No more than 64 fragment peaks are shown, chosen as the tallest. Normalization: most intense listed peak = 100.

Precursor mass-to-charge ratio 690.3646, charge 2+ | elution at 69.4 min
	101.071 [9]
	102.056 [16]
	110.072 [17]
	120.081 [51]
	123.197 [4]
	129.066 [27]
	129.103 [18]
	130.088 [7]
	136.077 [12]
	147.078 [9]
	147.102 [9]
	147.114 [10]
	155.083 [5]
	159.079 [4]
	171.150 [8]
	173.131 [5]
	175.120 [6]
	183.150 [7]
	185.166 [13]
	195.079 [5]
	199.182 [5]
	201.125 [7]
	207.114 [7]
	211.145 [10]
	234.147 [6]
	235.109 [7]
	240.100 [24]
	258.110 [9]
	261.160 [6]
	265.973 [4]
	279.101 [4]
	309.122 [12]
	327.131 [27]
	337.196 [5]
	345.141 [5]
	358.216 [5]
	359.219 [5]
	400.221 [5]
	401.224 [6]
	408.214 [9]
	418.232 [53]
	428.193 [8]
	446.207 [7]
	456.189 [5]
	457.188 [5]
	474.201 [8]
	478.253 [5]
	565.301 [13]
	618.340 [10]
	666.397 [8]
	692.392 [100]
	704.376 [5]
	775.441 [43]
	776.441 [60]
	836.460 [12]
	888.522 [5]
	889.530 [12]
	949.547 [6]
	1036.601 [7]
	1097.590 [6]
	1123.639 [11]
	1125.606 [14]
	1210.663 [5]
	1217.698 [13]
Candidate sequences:
1. EQSFLPLFPSSK - 99%
Error: +1.0 ppm | Matched intensity: 38% | Bond coverage: 8 of 11 | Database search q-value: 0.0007 | Order not shown by the fragments: E1-Q2, P6-L7, P9-S10
Fragment annotation: 101.07 imm Q | 102.06 a1 | 120.08 imm F | 129.10 y1-H2O | 130.09 y1-NH3 | 147.11 y1 | 234.15 y2 | 240.10 b2-H2O | 258.11 b2 | 327.13 b3-H2O | 345.14 b3 | 358.22 int. FLP | 400.22 y4-H2O | 418.23 y4 | 474.20 b4-H2O | 565.30 y5 | 775.44 y7 | 888.52 y8

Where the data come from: Species of origin: Saccharomyces cerevisiae. The study screens AMPylated (and phosphorylated) proteins in yeast mitochondria from wild-type cells and cells lacking the SelO-family AMPylase Fmp40. Percoll-purified mitochondria from both strains were analysed label-free, alongside Trx3-myc pull-downs from both backgrounds. A role for Atp16 serine 29 modification in ATP synthase coupling was then tested with point mutants. Recorded for this sample: material: mitochondria; genotype: wild type; method: Orbitrap Exploris 480, DDA positive mode. For digestion, trypsin was used. The fragments were produced by HCD.